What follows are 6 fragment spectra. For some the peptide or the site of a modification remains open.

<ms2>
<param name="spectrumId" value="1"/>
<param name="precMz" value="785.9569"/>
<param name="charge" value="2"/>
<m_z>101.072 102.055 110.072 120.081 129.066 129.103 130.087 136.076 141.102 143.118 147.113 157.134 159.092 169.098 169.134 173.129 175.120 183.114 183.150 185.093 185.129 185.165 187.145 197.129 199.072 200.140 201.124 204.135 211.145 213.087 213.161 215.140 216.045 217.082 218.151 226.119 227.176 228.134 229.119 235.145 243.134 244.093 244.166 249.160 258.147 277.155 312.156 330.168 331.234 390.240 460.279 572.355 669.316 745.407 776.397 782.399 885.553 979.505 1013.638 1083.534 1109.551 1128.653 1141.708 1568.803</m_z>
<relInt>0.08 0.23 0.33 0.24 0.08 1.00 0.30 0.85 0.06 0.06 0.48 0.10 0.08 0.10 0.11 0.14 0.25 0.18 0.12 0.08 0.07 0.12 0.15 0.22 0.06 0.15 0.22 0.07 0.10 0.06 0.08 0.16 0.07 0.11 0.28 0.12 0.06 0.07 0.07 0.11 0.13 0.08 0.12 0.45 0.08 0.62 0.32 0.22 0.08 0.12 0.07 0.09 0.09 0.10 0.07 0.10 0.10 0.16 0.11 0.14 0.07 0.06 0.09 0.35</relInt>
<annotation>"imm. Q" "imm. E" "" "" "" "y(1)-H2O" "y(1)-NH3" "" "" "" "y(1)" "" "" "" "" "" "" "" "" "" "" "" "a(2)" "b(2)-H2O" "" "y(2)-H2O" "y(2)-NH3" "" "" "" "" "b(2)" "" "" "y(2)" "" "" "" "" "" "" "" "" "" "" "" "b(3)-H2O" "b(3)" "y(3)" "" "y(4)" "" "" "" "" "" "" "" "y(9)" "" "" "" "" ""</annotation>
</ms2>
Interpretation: LTDLDKAQLLEIAK
Est. probability: 99%
Monoisotopic mass: 1569.8978 Da
Species: Homo sapiens
Measured neutral mass: 1569.899 Da
Order not shown by the fragments: L1-T2, L4-D5, K6-L10

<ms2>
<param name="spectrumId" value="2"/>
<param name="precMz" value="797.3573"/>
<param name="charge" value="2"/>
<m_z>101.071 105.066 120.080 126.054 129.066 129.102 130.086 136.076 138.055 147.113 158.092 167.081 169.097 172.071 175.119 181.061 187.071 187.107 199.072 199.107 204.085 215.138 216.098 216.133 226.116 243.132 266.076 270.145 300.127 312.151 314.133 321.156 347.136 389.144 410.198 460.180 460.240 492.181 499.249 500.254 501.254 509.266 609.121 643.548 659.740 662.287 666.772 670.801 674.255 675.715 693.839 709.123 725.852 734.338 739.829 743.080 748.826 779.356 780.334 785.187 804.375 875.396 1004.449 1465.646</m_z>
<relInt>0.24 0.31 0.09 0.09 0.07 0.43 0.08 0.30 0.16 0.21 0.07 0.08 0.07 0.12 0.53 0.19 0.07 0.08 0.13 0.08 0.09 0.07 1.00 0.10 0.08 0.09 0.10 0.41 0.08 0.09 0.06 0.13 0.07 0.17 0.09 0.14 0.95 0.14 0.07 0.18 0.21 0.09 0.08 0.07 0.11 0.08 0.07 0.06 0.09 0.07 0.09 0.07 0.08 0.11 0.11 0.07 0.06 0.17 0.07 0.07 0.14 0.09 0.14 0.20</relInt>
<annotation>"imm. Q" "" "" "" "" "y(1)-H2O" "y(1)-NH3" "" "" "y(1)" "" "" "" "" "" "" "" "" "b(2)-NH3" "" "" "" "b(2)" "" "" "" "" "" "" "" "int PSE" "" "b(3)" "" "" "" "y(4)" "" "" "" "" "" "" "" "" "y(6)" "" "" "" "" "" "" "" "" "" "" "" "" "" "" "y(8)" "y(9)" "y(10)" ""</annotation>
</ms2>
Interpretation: SQMSGVEAAASDPSEK
Est. probability: 99%
Monoisotopic mass: 1592.6988 Da
Species: Homo sapiens
Measured neutral mass: 1592.700 Da
Order not shown by the fragments: S1-Q2, S4-V6, S11-D12, P13-E15

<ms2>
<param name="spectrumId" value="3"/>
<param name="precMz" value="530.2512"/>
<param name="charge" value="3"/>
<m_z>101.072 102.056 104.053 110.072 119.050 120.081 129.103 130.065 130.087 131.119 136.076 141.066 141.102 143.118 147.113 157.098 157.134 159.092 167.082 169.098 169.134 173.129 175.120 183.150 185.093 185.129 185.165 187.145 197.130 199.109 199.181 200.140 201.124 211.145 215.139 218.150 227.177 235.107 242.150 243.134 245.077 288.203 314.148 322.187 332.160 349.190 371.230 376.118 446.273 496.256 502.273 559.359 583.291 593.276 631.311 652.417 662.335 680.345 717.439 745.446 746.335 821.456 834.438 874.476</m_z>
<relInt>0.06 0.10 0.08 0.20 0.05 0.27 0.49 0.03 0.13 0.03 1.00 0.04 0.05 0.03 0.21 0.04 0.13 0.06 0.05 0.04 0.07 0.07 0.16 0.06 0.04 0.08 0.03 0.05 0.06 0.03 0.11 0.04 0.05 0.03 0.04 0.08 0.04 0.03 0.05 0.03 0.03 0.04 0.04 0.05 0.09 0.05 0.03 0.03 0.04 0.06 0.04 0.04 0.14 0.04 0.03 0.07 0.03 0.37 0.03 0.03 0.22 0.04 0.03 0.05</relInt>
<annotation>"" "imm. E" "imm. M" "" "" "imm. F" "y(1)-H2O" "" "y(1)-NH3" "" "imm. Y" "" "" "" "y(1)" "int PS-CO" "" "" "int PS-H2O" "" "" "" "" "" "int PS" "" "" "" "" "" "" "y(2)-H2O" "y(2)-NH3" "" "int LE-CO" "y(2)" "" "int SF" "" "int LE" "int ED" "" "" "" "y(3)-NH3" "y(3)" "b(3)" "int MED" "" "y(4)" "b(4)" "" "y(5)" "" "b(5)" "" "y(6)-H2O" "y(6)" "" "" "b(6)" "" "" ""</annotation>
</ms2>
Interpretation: KLEMEDYPSFMAK
Est. probability: 99%
Monoisotopic mass: 1587.7313 Da
Species: Homo sapiens
Measured neutral mass: 1587.732 Da
Order not shown by the fragments: K1-E3

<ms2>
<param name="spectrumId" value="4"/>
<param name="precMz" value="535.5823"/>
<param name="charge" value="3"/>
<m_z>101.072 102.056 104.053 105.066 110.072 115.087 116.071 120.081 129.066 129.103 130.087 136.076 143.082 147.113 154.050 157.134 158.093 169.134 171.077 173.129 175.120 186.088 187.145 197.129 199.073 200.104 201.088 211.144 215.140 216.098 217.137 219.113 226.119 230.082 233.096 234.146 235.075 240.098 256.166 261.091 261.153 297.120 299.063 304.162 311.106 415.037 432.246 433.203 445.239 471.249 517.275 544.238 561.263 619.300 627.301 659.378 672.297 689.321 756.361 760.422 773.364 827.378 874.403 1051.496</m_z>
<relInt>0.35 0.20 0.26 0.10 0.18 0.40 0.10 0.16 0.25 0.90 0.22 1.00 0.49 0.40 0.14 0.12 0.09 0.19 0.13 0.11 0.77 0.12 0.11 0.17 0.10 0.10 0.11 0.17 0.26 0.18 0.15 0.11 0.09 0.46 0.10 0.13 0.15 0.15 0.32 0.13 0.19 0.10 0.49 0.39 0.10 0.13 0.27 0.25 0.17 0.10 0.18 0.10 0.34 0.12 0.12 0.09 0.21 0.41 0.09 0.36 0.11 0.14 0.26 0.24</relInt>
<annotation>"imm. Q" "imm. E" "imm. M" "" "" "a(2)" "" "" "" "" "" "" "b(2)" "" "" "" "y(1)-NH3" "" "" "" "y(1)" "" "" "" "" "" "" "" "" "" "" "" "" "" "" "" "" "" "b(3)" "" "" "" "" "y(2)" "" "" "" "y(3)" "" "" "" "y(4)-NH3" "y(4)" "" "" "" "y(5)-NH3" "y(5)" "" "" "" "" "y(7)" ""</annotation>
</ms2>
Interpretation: AALMESQGQQQEER
Est. probability: 99%
Monoisotopic mass: 1603.7260 Da
Species: Homo sapiens
Measured neutral mass: 1603.725 Da
Order not shown by the fragments: M4-Q7, G8-Q9

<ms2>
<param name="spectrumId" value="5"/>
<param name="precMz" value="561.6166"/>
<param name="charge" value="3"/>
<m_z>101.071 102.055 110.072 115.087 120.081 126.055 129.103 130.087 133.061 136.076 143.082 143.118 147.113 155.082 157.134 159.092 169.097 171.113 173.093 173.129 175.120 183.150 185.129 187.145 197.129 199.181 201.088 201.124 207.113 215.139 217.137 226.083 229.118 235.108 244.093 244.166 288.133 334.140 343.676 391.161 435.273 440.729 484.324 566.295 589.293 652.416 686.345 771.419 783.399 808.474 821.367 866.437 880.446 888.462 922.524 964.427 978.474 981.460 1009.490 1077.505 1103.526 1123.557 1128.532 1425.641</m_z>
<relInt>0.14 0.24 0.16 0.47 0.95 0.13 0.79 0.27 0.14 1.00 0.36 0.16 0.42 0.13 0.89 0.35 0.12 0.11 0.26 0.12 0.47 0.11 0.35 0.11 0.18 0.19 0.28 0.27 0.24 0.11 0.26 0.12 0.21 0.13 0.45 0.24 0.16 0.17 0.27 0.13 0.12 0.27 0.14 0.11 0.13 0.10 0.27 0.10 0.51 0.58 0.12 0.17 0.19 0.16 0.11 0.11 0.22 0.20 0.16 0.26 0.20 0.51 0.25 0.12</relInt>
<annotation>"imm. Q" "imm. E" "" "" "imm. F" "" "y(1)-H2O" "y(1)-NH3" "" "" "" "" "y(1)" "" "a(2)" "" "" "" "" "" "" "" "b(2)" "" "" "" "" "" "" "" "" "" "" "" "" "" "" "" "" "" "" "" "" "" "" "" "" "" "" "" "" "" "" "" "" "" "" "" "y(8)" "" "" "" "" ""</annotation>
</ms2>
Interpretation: ALDQFVNFSEQKEK
Est. probability: 60%
Alternatives: something else [40%]
Measured neutral mass: 1681.828 Da

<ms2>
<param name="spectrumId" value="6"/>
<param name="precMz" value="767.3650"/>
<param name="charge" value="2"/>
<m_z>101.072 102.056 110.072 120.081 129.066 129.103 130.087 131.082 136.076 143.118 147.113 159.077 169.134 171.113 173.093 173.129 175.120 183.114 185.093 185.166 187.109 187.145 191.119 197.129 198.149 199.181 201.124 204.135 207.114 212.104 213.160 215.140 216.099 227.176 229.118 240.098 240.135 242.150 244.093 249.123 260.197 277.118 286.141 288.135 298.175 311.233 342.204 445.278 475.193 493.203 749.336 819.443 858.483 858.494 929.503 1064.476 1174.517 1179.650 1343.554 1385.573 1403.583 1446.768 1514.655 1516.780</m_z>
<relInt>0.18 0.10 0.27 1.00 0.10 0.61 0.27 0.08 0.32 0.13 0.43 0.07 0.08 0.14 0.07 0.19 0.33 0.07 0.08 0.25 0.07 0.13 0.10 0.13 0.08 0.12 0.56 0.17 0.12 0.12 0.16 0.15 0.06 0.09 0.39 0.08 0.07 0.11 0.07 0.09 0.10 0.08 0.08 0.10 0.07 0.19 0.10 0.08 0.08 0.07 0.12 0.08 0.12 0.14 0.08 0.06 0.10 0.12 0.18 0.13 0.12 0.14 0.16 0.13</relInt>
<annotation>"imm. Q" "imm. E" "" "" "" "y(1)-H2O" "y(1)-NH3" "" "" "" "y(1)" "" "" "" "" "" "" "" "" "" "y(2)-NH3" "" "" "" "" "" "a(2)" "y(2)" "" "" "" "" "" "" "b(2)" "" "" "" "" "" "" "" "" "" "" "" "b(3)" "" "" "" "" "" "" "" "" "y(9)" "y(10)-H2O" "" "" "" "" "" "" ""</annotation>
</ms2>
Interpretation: DLIQDQNMDEKGK
Est. probability: 90%
Monoisotopic mass: 1532.7141 Da
Species: Homo sapiens
Measured neutral mass: 1532.715 Da
Order not shown by the fragments: D1-L2, D5-K11

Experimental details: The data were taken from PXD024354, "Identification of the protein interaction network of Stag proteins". The origin of the sample is Homo sapiens. The study maps chromatin-bound STAG1 (SA1) interaction partners in HCT116 cells with and without acute auxin-induced RAD21 (cohesin) degradation. SA1 immunoprecipitations from untreated, auxin-treated, control siRNA and SA1 siRNA cells, plus IgG mock pulldowns, were compared by label-free quantification in three biological replicates. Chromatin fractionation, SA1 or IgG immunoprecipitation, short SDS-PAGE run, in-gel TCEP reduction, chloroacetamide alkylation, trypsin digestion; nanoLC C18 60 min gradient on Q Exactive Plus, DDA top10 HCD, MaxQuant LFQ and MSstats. Digestion: trypsin. Fragments with a clear isotope pattern were recalculated as singly charged ions.